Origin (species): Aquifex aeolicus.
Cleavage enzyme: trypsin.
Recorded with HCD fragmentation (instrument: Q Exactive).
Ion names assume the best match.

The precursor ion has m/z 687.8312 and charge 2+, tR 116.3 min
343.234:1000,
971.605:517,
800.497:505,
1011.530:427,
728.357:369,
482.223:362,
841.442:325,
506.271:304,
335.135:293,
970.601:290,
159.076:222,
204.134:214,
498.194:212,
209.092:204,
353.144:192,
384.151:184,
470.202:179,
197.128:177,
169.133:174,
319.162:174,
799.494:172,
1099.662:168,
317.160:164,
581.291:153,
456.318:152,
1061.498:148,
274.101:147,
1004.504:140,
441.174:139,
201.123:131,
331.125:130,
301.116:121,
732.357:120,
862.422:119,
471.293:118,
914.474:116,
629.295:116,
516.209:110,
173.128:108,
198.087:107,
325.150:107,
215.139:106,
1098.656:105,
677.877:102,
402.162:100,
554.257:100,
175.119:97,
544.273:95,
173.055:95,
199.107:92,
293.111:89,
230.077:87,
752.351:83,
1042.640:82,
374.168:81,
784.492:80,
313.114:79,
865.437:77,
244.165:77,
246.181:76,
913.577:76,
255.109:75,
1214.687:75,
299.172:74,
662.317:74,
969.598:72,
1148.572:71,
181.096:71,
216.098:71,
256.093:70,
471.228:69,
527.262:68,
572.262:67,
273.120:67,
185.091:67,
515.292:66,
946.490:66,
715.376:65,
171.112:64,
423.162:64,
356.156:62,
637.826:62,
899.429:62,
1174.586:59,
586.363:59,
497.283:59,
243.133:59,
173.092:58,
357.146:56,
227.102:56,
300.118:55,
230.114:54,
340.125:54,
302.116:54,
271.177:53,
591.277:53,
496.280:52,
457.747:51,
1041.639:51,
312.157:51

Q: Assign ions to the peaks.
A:
m/z 204.134: y2
m/z 319.162: y3
m/z 482.223: y4
m/z 581.291: y5
m/z 728.357: y6
m/z 841.442: y7
m/z 1004.504: y8
m/z 1148.572: y10
m/z 227.102: b2
m/z 209.092: b2-H2O
m/z 353.144: b4-H2O
m/z 516.209: b5-H2O
m/z 629.295: b6-H2O
m/z 199.107: a2

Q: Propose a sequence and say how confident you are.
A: EPGSYLFVYDGK - secure